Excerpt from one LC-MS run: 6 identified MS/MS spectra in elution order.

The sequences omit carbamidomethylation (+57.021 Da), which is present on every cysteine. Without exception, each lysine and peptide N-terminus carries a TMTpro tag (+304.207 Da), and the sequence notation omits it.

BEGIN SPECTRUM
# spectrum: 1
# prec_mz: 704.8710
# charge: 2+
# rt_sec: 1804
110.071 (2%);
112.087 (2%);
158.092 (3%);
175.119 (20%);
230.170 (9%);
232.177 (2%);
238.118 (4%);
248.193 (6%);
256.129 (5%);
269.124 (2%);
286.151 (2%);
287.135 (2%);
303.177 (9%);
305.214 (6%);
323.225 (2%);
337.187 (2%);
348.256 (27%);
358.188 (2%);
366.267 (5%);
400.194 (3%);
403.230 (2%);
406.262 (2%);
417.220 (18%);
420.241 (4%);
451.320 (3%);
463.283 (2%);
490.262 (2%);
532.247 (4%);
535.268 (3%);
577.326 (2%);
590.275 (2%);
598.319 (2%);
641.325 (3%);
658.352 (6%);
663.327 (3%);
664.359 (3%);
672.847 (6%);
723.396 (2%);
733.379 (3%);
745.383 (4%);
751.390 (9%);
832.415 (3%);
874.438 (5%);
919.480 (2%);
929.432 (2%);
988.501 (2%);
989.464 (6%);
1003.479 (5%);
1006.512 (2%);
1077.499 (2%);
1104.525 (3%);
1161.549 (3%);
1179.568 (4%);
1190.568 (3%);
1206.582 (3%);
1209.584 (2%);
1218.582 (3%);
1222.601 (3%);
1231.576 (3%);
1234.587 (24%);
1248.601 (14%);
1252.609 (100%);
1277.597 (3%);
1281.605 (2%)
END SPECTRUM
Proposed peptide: TGNSSPASVER
Conf.: 0.99
Molecular formula: C51[13C]7H98N16[15N]2O22
Calculated mass: 1407.7279 Da
Precursor error: -0.3 ppm
Bonds covered: 8 of 10
Protein match: Transport and Golgi organization protein 1 homolog (Mia3, Q8BI84)
Peak annotations: 112.087 is Imm-R-NH3 | 158.092 is y1-NH3 | 175.119 is y1 | 238.118 is int. SPA-H2O | 256.129 is int. SPA | 286.151 is y2-H2O | 287.135 is y2-NH3 | 305.214 is tag ion | 403.230 is y3 | 406.262 is b1 | 463.283 is b2 | 490.262 is y4 | 577.326 is b3 | 641.325 is y6-NH3 | 658.352 is y6 | 664.359 is b4 | 723.396 is a5 | 733.379 is b5-H2O | 745.383 is y7 | 751.390 is b5 | 832.415 is y8 | 919.480 is b7 | 929.432 is y9-NH3 | 988.501 is b8-H2O | 1003.479 is y10 | 1006.512 is b8

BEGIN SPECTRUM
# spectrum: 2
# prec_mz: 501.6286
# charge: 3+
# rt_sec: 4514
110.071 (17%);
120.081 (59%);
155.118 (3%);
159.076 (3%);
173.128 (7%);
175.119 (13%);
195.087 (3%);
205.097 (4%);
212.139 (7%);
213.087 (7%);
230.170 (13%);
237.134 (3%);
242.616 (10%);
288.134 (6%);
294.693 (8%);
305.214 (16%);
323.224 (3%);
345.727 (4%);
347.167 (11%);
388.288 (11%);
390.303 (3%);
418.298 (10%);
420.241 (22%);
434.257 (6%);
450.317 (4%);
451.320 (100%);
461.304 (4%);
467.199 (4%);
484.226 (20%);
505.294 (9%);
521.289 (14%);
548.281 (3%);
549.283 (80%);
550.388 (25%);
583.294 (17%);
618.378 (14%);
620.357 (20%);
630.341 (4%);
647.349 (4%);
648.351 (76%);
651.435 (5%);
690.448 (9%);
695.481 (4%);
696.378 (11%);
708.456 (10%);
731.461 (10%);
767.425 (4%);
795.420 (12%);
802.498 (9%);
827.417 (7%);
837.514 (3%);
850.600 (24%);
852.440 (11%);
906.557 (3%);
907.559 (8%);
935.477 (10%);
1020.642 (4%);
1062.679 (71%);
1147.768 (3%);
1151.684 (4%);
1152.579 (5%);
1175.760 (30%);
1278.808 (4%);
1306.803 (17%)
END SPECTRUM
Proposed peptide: DEVFGTVK
Conf.: 0.99
Molecular formula: C56[13C]14H113N11[15N]4O20
Calculated mass: 1501.8637 Da
Precursor error: +0.2 ppm
Bonds covered: 7 of 7
Protein match: Twinfilin-1 (Twf1, Q91YR1)
Peak annotations: 120.081 is Imm-F | 159.076 is int. GT | 205.097 is int. FG | 305.214 is tag ion | 345.727 is y4-H2O++ | 420.241 is b1 | 451.320 is y1 | 521.289 is a2 | 549.283 is b2 | 550.388 is y2 | 620.357 is a3 | 630.341 is b3-H2O | 648.351 is b3 | 651.435 is y3 | 690.448 is y4-H2O | 708.456 is y4 | 767.425 is a4 | 795.420 is b4 | 837.514 is y5-H2O | 852.440 is b5 | 935.477 is b6-H2O
Likely co-fragmented peptide: LKPDIMIVHGDR (4+, m/z 501.30): 175.119 is y1 | 347.167 is y3 | 484.226 is y4 | 583.294 is y5 | 696.378 is y6 | 827.417 is y7 | 850.600 is b2 | 1062.679 is b4 | 1152.579 is y10 | 1175.760 is b5 | 1306.803 is b6

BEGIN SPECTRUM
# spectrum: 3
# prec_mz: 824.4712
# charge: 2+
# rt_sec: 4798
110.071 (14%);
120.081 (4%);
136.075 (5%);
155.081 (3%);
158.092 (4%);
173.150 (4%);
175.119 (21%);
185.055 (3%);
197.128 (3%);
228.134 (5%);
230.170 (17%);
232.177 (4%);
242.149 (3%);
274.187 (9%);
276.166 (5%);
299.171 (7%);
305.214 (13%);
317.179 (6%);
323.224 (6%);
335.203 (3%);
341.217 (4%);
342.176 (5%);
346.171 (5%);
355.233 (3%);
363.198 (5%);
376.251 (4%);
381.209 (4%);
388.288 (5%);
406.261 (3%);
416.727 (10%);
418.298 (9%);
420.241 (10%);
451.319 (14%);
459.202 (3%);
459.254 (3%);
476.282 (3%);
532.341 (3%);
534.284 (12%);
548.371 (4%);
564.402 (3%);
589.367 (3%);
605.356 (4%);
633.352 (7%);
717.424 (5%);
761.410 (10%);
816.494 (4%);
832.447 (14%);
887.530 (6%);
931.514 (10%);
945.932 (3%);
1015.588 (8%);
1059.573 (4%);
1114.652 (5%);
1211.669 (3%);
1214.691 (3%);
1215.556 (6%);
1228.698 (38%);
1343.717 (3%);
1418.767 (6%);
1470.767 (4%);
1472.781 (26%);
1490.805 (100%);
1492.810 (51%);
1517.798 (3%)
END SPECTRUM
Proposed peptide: DNVQAVQLLSTR
Conf.: 0.99
Molecular formula: C64[13C]7H123N19[15N]2O23
Calculated mass: 1646.9276 Da
Precursor error: +0.1 ppm
Bonds covered: 11 of 11
Protein match: Cytoskeleton-associated protein 2 (Ckap2, Q3V1H1)
Peak annotations: 158.092 is y1-NH3 | 175.119 is y1 | 276.166 is y2 | 299.171 is int. VQA | 305.214 is tag ion | 341.217 is int. VQL | 342.176 is int. NVQ | 346.171 is y3-NH3 | 355.233 is int. QLL | 363.198 is y3 | 420.241 is b1 | 459.254 is y4-NH3 | 476.282 is y4 | 534.284 is b2 | 589.367 is y5 | 605.356 is a3 | 633.352 is b3 | 717.424 is y6 | 761.410 is b4 | 816.494 is y7 | 832.447 is b5 | 887.530 is y8 | 931.514 is b6 | 1015.588 is y9 | 1059.573 is b7 | 1114.652 is y10 | 1211.669 is y11-NH3 | 1228.698 is y11

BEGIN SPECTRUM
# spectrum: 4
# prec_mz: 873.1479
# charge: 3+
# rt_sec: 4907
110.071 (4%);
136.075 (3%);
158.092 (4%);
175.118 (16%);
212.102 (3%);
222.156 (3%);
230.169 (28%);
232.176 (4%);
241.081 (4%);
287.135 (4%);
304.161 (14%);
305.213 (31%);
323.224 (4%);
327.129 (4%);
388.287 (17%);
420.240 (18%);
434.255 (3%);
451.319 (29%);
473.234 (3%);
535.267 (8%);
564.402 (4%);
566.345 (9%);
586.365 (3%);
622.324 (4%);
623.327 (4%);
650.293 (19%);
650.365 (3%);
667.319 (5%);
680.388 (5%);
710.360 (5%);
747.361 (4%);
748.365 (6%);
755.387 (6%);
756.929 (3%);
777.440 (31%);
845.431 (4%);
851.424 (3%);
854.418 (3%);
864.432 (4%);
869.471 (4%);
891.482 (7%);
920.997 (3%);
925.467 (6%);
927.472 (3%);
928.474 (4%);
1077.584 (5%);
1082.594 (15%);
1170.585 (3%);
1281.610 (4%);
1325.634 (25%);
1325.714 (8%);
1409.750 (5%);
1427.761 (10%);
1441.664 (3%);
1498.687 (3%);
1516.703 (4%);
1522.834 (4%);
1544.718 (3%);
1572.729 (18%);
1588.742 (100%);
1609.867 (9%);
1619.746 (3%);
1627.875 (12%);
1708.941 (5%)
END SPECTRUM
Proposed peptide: DDDKPFTISVNPNDK
Conf.: 0.99
Molecular formula: C97[13C]21H188N22[15N]6O37
Calculated mass: 2616.4217 Da
Precursor error: +0.1 ppm
Bonds covered: 12 of 14
Protein match: Paternally-expressed gene 3 protein (Peg3, Q3URU2)
Peak annotations: 305.213 is tag ion | 327.129 is int. PND | 420.240 is b1 | 451.319 is y1 | 535.267 is b2 | 566.345 is y2 | 650.293 is b3 | 680.388 is y3 | 777.440 is y4 | 891.482 is y5 | 920.997 is b11++ | 1077.584 is y7 | 1082.594 is b4 | 1409.750 is b7-H2O | 1427.761 is b7 | 1522.834 is b8-H2O | 1609.867 is b9-H2O | 1627.875 is b9 | 1708.941 is b10-H2O

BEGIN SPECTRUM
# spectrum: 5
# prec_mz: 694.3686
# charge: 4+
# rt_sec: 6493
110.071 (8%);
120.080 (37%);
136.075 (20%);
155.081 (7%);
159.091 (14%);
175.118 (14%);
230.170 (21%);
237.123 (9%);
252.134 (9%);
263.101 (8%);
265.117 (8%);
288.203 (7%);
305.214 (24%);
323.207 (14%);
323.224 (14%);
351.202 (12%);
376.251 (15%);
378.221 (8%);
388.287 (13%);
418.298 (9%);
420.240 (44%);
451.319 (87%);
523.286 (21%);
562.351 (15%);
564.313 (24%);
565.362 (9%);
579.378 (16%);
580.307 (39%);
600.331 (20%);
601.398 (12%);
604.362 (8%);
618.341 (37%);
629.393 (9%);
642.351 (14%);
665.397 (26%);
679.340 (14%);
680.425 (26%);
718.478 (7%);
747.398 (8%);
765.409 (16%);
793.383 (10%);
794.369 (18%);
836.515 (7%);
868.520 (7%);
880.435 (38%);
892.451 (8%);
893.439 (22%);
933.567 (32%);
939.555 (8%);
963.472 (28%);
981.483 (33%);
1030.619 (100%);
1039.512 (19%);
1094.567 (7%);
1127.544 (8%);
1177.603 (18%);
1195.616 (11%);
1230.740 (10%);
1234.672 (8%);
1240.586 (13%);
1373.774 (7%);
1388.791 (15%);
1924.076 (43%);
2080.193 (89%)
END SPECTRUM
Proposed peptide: DPTFDTITYEWAPPGVTQK
Conf.: 0.99
Molecular formula: C116[13C]14H194N24[15N]4O38
Calculated mass: 2773.4460 Da
Precursor error: -0.3 ppm
Bonds covered: 13 of 18
Protein match: LIM and cysteine-rich domains protein 1 (Lmcd1, Q8VEE1)
Peak annotations: 120.080 is Imm-F | 136.075 is Imm-Y | 155.081 is int. PG | 159.091 is Imm-W | 237.123 is int. TY-CO | 252.134 is int. PPG | 263.101 is int. FD | 265.117 is int. TY | 305.214 is tag ion | 351.202 is int. PPGV | 420.240 is b1 | 451.319 is y1 | 562.351 is y2-NH3 | 579.378 is y2 | 580.307 is int. PPGVTQ | 600.331 is b3-H2O | 618.341 is b3 | 680.425 is y3 | 747.398 is b4-H2O | 765.409 is b4 | 836.515 is y5 | 880.435 is b5 | 933.567 is y6 | 963.472 is b6-H2O | 981.483 is b6 | 1030.619 is y7 | 1094.567 is b7 | 1177.603 is b8-H2O | 1195.616 is b8

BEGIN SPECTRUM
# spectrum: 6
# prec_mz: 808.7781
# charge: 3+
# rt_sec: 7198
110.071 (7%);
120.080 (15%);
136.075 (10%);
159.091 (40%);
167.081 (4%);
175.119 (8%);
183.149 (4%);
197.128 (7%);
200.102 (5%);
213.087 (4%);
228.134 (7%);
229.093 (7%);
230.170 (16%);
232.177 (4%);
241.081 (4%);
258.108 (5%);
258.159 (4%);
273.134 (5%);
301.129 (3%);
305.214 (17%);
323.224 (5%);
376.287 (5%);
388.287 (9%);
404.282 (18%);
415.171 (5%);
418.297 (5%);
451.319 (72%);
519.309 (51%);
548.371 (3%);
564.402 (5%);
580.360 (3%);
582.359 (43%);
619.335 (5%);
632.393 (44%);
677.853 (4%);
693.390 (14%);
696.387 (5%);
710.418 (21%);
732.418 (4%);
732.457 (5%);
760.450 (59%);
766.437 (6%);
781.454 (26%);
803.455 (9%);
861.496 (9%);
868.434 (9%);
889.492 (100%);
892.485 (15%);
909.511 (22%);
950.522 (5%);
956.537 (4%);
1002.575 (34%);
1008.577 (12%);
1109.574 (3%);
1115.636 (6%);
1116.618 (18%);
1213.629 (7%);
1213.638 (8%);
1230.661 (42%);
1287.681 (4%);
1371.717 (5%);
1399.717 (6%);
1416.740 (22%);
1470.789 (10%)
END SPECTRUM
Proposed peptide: VDLQEINNWVQAQMK
Conf.: 0.99
Molecular formula: C95[13C]14H176N24[15N]4O31S
Calculated mass: 2423.3128 Da
Precursor error: -0.1 ppm
Bonds covered: 14 of 14
Peak annotations: 159.091 is Imm-W | 200.102 is int. QA | 228.134 is int. IN | 229.093 is int. NN | 258.108 is int. QE | 273.134 is int. NW-CO | 301.129 is int. NW | 305.214 is tag ion | 376.287 is a1 | 404.282 is b1 | 415.171 is int. NNW | 451.319 is y1 | 519.309 is b2 | 582.359 is y2 | 632.393 is b3 | 693.390 is y3-NH3 | 710.418 is y3 | 732.457 is a4 | 760.450 is b4 | 781.454 is y4 | 861.496 is a5 | 889.492 is b5 | 892.485 is y5-NH3 | 909.511 is y5 | 1002.575 is b6 | 1008.577 is y6 | 1116.618 is b7 | 1213.638 is b8-NH3 | 1230.661 is b8 | 1399.717 is b9-NH3 | 1416.740 is b9

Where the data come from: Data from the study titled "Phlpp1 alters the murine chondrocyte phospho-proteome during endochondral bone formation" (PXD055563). Species of origin: Mus musculus. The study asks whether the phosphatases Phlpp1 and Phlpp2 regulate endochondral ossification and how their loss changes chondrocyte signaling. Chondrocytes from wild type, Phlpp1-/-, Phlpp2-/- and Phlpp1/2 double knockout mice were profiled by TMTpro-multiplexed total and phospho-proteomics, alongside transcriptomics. Cleaved with trypsin. Instrument for these spectra: Orbitrap Fusion Lumos.